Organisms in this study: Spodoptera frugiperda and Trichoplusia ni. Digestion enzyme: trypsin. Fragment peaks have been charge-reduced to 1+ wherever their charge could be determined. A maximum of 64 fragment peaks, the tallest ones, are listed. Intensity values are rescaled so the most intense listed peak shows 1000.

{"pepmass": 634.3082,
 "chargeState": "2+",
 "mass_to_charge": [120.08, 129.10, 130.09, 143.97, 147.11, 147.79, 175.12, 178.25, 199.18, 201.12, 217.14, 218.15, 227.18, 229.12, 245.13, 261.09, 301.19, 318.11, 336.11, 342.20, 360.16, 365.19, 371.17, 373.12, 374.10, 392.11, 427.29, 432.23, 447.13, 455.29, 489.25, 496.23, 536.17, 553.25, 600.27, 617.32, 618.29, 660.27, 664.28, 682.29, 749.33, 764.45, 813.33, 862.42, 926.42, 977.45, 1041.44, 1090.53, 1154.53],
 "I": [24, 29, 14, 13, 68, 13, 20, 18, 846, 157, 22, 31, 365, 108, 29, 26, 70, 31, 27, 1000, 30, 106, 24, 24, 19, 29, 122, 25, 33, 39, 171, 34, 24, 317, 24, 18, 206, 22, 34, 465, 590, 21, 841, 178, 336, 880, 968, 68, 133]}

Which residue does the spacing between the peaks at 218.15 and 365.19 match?
A gap of 147.04 fits methionine (M) with oxidation, residue mass 147.04.

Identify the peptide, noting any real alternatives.
LLDIMEGMM(+15.99)AK, 0.95

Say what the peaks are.
- 147.11: y(1)
- 218.15: y(2)
- 365.19: y(3)
- 553.25: y(5)
- 682.29: y(6)
- 813.33: y(7)
- 926.42: y(8)
- 1041.44: y(9)
- 1154.53: y(10)
- 227.18: b(2)
- 342.20: b(3)
- 455.29: b(4)
- 129.10: y(1)-H2O
- 130.09: y(1)-NH3
- 201.12: y(2)-NH3
- 301.19: y(3)-CH4SO
- 432.23: y(4)-CH4SO
- 489.25: y(5)-CH4SO
- 618.29: y(6)-CH4SO
- 664.28: y(6)-H2O
- 749.33: y(7)-CH4SO
- 862.42: y(8)-CH4SO
- 977.45: y(9)-CH4SO
- 1090.53: y(10)-CH4SO
- 199.18: a(2)
- 427.29: a(4)
- 217.14: int IM-CO
- 229.12: int LD
- 245.13: int IM
- 261.09: int ME
- 318.11: int MEG
- 336.11: int GMM(+15.99)
- 360.16: int DIM

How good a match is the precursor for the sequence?
The calculated m/z comes out at 634.3084, for an error of -0.3 ppm.

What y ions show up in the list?
y1, y2, y3, y5, y6, y7, y8, y9 and y10.

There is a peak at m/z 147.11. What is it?
mz=147.11; ion=y(1); description=the last residue (K), charge 1+